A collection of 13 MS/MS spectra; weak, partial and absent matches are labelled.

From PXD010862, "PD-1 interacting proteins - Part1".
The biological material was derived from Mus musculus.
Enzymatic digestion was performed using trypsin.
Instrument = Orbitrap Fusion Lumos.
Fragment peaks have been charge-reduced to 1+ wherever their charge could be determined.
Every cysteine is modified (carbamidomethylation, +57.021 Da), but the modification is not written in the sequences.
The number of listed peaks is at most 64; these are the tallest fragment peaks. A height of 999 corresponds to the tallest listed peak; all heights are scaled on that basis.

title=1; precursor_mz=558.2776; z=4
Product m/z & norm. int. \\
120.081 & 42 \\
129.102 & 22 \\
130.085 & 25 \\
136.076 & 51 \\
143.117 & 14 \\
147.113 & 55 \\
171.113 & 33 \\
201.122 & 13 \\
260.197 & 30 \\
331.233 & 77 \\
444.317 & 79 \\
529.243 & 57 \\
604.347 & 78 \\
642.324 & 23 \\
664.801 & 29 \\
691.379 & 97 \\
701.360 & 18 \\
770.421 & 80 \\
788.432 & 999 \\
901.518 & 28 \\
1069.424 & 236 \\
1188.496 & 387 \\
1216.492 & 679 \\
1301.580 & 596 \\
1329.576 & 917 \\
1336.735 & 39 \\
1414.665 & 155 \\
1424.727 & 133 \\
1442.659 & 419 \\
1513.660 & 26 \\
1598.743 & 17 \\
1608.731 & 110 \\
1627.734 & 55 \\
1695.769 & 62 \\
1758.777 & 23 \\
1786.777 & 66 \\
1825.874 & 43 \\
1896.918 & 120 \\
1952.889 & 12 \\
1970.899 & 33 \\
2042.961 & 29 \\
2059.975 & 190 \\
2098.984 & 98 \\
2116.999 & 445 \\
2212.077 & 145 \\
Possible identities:
* LGYAGNTEPQFIIPSCIAIK with a calcium ion in place of two protons (+37.947 Da); the site is not settled: fairly confident, 90%
Matched peaks: 147.113 y1 | 260.197 y2 | 331.233 y3 | 444.317 y4 | 604.347 y5 | 691.379 y6 | 788.432 y7 | 901.518 y8 | 1825.874 y16 | 1896.918 y17 | 2059.975 y18 | 2116.999 y19 | 171.113 b2 | 1069.424 b10 | 1216.492 b11 | 1329.576 b12 | 1442.659 b13 | 1786.777 b16 | 1970.899 b18 | 129.102 y1-H2O | 130.085 y1-NH3 | 770.421 y7-H2O | 2042.961 y18-NH3 | 2098.984 y19-H2O | 1608.731 b15-H2O | 1952.889 b18-H2O | 143.117 a2 | 1188.496 a11 | 1301.580 a12 | 1414.665 a13 | 1758.777 a16 | 529.243 PSCIA internal | 642.324 PSCIAI internal | 120.081 imm F | 136.076 imm Y

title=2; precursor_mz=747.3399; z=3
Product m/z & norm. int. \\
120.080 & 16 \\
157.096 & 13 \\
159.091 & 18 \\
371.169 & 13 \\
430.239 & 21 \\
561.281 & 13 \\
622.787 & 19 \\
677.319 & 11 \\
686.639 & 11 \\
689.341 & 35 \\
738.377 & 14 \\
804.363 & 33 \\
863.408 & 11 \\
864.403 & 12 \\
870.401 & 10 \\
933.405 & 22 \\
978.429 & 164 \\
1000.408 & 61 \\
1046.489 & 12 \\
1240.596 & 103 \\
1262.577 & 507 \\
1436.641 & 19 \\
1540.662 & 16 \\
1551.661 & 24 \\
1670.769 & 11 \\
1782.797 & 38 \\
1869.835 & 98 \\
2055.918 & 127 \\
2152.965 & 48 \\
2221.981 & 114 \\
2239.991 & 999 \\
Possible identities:
* SPWSNKYDPPLEDGAMPSAR with a sodium ion in place of a proton (+21.982 Da) (unlocalised): fairly confident, 90%
Matched peaks: 430.239 y4 | 561.281 y5 | 689.341 y7 | 804.363 y8 | 933.405 y9 | 1046.489 y10 | 1240.596 y12 | 1540.662 y14 | 1782.797 y16 | 1869.835 y17 | 2055.918 y18 | 2152.965 y19 | 371.169 b3 | 863.408 b7 | 1000.408 b8 | 1436.641 b12 | 1551.661 b13 | 157.096 a2 | 2239.991 p | 159.091 imm W

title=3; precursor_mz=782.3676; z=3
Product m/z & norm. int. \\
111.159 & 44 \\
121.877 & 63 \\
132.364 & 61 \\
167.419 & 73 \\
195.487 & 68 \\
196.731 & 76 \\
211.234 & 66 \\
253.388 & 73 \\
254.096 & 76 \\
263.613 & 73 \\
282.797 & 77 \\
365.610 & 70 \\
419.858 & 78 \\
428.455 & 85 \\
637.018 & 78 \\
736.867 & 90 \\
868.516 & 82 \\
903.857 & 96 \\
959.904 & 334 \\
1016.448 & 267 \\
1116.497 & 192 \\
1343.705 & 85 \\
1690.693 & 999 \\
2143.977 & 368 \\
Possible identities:
* ISLLLDPGSFMESDMFVEHR + a sodium ion in place of a proton (+21.982 Da) (site open): tentative, 40%
Matched peaks: 1690.693 y14 | 959.904 y16++ | 1016.448 y17++ | 1116.497 y19++

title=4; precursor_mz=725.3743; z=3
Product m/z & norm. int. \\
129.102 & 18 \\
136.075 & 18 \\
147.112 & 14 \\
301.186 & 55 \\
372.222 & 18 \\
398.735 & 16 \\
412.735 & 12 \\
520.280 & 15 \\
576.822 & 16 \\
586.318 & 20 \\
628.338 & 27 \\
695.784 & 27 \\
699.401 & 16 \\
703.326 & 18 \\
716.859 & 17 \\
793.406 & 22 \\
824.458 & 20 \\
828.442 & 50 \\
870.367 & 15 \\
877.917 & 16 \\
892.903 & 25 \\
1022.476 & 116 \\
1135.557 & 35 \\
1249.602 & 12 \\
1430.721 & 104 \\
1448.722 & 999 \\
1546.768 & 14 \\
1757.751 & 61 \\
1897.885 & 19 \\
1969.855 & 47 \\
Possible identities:
* LRKDDPVTNLNN[Deamidated]AFEVAEK: tentative, 50%
* LRKDDPVTNLN[Deamidated]NAFEVAEK: tentative, 40%
Matched peaks under the best match: 147.112 y1 | 793.406 y7 | 1022.476 y9 | 1135.557 y10 | 1249.602 y11 | 1546.768 y14 | 628.338 b5 | 824.458 b7 | 412.735 b7++ | 520.280 b9++ | 576.822 b10++ | 129.102 y1-H2O

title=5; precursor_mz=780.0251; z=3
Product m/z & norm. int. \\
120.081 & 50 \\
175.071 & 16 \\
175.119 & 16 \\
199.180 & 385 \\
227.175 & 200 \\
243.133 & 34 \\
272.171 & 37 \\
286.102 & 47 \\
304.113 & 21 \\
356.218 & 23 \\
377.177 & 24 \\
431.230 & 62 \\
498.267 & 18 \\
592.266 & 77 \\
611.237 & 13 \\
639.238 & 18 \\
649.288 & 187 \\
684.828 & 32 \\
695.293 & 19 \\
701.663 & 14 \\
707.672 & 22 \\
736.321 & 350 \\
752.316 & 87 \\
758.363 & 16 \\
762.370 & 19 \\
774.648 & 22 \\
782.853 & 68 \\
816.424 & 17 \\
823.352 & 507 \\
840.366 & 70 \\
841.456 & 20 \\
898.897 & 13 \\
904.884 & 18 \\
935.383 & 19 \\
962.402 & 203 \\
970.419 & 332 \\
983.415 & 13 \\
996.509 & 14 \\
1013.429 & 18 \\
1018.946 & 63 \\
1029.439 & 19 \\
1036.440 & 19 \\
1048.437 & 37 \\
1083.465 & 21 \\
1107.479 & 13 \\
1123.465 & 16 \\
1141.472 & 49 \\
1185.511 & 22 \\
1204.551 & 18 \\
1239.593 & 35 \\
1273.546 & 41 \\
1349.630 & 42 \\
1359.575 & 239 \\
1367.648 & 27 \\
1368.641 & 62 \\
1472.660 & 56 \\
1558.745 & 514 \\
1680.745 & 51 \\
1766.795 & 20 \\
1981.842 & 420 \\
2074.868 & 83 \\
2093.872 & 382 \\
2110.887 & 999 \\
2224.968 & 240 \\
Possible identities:
* LEIYLTDEDFEFALDM[Oxidation]SRD: fairly confident, 90%
Formula: C103H152N22O38S | Precursor error: +7.5 ppm | Intensity explained: 22% | Specificity: one end was not made by the enzyme
Matched peaks: 377.177 y3 | 639.238 y5 | 752.316 y6 | 823.352 y7 | 970.419 y8 | 2224.968 y18 | 243.133 b2 | 356.218 b3 | 1239.593 b10 | 1368.641 b11 | 983.415 y16-NH3++ | 120.081 imm F

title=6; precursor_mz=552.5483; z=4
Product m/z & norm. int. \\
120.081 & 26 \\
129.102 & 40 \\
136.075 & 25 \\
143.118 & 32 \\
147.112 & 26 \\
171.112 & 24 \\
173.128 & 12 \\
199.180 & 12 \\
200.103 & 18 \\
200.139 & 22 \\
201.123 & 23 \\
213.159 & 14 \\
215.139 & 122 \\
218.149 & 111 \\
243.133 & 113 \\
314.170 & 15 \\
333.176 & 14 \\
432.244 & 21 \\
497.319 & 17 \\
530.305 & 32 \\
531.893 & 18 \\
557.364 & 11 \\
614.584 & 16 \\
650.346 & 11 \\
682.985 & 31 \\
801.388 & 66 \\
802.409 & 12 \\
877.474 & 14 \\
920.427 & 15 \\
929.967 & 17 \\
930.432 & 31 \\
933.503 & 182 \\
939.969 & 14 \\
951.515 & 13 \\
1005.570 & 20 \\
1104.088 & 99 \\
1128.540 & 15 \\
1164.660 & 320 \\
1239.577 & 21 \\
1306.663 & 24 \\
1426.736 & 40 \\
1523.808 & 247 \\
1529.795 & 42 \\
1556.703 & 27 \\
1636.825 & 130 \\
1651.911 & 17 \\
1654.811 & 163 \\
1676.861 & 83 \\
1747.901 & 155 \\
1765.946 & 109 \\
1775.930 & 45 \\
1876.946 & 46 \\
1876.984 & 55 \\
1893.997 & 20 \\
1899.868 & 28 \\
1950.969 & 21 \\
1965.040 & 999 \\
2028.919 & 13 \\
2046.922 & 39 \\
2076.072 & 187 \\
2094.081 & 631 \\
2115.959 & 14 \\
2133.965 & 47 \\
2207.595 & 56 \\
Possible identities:
* IEAQNKPFD[Methyl]AKSSVFVVDAK: tentative, 50%
* IEAQNKPFDAK[Methyl]SSVFVVDAK: tentative, 40%
Matched peaks under the best match: 147.112 y1 | 218.149 y2 | 333.176 y3 | 432.244 y4 | 951.515 y9 | 1523.808 y14 | 1651.911 y15 | 1765.946 y16 | 1893.997 y17 | 1965.040 y18 | 2094.081 y19 | 243.133 b2 | 314.170 b3 | 1529.795 b14 | 1676.861 b15 | 1775.930 b16 | 129.102 y1-H2O | 200.139 y2-H2O | 201.123 y2-NH3 | 933.503 y9-H2O | 1876.984 y17-NH3 | 2076.072 y19-H2O | 215.139 a2 | 1104.088 p++ | 200.103 AQ internal | 120.081 imm F

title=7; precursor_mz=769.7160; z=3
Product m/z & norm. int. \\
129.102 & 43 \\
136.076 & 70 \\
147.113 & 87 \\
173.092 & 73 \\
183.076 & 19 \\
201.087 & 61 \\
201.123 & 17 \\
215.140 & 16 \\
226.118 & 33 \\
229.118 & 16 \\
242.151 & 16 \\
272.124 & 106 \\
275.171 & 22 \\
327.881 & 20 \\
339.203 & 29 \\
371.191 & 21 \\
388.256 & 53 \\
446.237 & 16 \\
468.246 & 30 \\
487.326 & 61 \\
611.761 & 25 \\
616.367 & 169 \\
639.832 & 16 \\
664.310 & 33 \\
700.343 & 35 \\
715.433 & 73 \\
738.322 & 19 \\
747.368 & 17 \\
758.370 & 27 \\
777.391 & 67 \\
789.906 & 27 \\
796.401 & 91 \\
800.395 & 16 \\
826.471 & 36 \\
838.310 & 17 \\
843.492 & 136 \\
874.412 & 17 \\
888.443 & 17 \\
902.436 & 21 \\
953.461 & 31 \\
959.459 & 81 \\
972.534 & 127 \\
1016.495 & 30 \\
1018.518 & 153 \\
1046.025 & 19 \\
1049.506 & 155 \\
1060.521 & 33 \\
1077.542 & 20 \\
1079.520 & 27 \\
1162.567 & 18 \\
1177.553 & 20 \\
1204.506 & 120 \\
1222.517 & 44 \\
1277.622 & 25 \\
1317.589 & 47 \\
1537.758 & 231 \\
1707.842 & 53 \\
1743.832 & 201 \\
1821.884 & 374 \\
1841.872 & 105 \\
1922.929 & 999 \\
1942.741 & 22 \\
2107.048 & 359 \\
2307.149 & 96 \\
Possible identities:
* EAALTNEEVGADLEQVEVLQK plus a sodium ion in place of a proton (+21.982 Da), site not determined: fairly confident, 90%
Matched peaks: 147.113 y1 | 275.171 y2 | 388.256 y3 | 487.326 y4 | 616.367 y5 | 715.433 y6 | 843.492 y7 | 972.534 y8 | 789.906 y14++ | 1707.842 y15 | 1821.884 y16 | 1922.929 y17 | 1018.518 y18++ | 2107.048 y19 | 201.087 b2 | 272.124 b3 | 1222.517 b12 | 129.102 y1-H2O | 826.471 y7-NH3 | 902.436 y16-H2O++ | 953.461 y17-NH3++ | 183.076 b2-H2O | 468.246 b5-H2O | 1204.506 b12-H2O | 1317.589 b13-H2O | 173.092 a2 | 201.123 DL-CO internal | 215.140 LT internal | 229.118 DL internal | 242.151 LQ internal | 371.191 LEQ internal

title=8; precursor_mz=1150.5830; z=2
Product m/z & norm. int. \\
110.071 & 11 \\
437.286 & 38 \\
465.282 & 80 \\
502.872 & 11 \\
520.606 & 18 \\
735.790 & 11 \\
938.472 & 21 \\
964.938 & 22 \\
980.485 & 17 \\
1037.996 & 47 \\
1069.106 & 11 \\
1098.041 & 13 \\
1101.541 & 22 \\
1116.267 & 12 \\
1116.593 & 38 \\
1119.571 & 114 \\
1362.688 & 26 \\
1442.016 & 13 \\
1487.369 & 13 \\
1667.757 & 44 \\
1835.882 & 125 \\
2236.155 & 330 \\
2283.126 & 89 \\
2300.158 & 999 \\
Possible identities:
* IITHPNFN[Deamidated]GNTLDNDIM[Oxidation]LIK: tentative, 50%
* IITHPN[Deamidated]FNGNTLDNDIM[Oxidation]LIK: doubtful, 5%
Matched peaks under the best match: 1362.688 y12 | 1835.882 y16 | 465.282 b4 | 938.472 b8 | 1667.757 b15 | 437.286 a4 | 2300.158 p | 110.071 imm H

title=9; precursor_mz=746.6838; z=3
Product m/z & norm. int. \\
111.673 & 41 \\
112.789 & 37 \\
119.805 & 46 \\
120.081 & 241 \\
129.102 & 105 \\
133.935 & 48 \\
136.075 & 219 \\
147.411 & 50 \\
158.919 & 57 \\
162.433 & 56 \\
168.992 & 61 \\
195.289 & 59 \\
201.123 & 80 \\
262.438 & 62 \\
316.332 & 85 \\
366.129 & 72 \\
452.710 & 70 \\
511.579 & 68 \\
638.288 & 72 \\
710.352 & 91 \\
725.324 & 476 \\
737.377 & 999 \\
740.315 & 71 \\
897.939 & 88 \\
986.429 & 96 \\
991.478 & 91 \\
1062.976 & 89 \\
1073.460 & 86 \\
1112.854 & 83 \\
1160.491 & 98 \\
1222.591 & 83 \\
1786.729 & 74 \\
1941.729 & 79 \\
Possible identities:
* ISSSKGSLGGGFSSGGFSGGSFS[Formyl]R: doubtful, 20%
* ISSSKGSLGGGFSSGGFSGGS[Formyl]FSR: doubtful, 20%
Matched peaks under the best match: 638.288 y6 | 725.324 y7 | 986.429 y10 | 1073.460 y11 | 1160.491 y12 | 1062.976 y23++ | 201.123 b2 | 120.081 imm F

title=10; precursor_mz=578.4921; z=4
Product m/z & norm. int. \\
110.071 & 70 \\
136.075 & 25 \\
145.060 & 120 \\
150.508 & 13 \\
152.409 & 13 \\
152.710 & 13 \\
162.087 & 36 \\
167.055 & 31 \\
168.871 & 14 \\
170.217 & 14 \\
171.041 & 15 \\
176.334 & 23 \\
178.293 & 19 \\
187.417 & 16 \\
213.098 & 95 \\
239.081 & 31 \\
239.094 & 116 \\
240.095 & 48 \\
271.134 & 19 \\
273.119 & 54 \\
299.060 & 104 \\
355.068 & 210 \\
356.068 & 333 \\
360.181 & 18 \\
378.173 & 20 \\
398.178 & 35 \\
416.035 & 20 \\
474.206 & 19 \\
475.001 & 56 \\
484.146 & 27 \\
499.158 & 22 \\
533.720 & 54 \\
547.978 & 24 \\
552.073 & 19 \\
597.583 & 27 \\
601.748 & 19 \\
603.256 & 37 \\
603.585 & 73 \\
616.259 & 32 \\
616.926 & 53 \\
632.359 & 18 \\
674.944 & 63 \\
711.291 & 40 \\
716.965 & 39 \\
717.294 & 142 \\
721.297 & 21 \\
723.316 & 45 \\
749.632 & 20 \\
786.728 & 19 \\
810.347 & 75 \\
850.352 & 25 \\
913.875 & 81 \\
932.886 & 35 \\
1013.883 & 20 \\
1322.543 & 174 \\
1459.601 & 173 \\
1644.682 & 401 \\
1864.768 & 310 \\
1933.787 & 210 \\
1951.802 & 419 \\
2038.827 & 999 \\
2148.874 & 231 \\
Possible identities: no peptide assigned

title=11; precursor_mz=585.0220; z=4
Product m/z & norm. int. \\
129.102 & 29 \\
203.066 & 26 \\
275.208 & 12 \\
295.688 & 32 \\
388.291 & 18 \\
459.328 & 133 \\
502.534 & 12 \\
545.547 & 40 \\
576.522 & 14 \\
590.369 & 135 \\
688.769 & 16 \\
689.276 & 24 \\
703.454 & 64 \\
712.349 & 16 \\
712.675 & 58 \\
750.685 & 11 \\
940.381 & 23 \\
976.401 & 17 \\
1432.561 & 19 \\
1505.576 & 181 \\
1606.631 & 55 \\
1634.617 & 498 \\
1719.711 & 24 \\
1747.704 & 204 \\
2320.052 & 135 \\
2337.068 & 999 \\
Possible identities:
* SDLEMQYETLQEELMALKK, carrying a calcium ion in place of two protons (+37.947 Da) at an undetermined site: tentative, 40%
Matched peaks: 275.208 y2 | 388.291 y3 | 459.328 y4 | 590.369 y5 | 295.688 y5++ | 703.454 y6 | 750.685 y18+++ | 203.066 b2 | 1505.576 b12 | 1634.617 b13 | 1747.704 b14 | 129.102 y1-H2O | 1606.631 a13 | 1719.711 a14 | 2337.068 p

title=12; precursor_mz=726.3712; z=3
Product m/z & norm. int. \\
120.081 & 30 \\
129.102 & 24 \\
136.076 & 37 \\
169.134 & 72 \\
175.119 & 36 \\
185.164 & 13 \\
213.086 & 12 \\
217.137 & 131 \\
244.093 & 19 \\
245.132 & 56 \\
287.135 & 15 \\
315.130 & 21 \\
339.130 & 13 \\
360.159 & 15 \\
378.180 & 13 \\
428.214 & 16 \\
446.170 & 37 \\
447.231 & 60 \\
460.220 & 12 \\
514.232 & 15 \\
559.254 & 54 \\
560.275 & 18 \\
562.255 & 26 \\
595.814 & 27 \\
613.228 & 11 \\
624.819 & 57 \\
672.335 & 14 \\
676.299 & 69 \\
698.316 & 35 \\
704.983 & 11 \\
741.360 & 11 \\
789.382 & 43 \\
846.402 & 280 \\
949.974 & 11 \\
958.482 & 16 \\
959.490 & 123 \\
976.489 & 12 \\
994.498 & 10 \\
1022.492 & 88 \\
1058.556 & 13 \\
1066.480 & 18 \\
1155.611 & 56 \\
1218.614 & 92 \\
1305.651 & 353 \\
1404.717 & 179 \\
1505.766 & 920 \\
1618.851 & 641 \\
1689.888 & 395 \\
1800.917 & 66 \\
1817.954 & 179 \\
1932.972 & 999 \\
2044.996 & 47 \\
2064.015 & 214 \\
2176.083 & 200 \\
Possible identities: no peptide assigned

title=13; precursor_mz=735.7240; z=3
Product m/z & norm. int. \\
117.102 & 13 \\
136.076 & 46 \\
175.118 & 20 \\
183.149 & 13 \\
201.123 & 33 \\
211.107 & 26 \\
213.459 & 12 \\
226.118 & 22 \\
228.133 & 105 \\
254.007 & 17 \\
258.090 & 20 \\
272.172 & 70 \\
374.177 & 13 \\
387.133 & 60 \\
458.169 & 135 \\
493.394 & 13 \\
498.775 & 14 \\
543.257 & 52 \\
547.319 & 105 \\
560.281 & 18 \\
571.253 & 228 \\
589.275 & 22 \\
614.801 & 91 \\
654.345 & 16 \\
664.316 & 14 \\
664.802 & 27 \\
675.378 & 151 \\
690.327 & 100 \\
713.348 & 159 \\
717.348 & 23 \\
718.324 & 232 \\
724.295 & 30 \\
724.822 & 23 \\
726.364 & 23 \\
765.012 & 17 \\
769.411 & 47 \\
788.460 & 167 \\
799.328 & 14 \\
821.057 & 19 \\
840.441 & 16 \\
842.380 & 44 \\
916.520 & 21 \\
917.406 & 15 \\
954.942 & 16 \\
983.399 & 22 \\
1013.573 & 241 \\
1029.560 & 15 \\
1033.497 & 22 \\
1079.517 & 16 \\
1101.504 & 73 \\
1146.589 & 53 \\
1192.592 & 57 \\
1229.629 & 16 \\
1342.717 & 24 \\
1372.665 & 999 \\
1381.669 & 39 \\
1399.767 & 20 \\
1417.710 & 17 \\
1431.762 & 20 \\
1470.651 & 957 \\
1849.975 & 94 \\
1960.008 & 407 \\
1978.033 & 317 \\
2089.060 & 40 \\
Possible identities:
* VQQAELHT[Formyl]GSLPQIQSTALR: tentative, 50%
* VQQAELHTGS[Formyl]LPQIQSTALR: doubtful, 35%
Matched peaks under the best match: 175.118 y1 | 547.319 y5 | 675.378 y6 | 788.460 y7 | 916.520 y8 | 1013.573 y9 | 1399.767 y13 | 1849.975 y17 | 1978.033 y18 | 228.133 b2 | 1079.517 b10 | 1192.592 b11 | 1417.710 b13 | 498.775 y9-NH3++ | 1960.008 y18-H2O | 2089.060 y19-NH3 | 211.107 b2-NH3